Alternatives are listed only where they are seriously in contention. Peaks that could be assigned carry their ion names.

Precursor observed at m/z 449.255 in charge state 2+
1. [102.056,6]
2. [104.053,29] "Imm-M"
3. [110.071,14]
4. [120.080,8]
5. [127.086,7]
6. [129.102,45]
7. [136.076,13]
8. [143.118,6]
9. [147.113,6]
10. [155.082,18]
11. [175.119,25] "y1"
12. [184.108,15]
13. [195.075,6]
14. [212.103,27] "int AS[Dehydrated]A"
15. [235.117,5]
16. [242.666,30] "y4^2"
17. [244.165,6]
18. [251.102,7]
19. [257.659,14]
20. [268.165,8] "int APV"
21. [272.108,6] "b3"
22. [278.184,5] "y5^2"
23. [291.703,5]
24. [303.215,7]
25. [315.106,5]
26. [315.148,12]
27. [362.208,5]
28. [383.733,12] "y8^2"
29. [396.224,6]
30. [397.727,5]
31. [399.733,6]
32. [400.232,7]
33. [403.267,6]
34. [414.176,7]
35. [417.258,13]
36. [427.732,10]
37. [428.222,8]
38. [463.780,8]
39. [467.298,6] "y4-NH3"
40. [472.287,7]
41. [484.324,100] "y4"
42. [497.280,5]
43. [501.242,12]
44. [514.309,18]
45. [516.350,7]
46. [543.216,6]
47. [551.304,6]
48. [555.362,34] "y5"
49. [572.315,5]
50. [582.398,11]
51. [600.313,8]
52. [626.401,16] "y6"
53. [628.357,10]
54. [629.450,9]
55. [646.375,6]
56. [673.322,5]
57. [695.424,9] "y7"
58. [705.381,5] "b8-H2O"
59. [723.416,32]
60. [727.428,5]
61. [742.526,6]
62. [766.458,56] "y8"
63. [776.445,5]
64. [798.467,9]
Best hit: MAS[Dehydrated]AAPVIR
ID confidence: good, 90%
Could also be: none close
Modified residues: dehydration on S3 | Chemical formula: C39H68N12O10S | Bond coverage: 6 of 8 | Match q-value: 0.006 | Source protein: Hyalurononglucosaminidase (Amuc_0052, B2ULA9) | Residues: 475-483 | Protein's organism: Akkermansia muciniphila | Precursor neutral mass: 896.495 Da

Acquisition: Species sampled: Akkermansia muciniphila ATCC BAA-835. Experimental condition: strain: MucT (ATCC BAA-835); material: cells; medium: basal medium; treatment: vehicle control; time: 12 h. Digestion was done with trypsin. Note that the data were acquired on Orbitrap Exploris 480 with HCD fragmentation.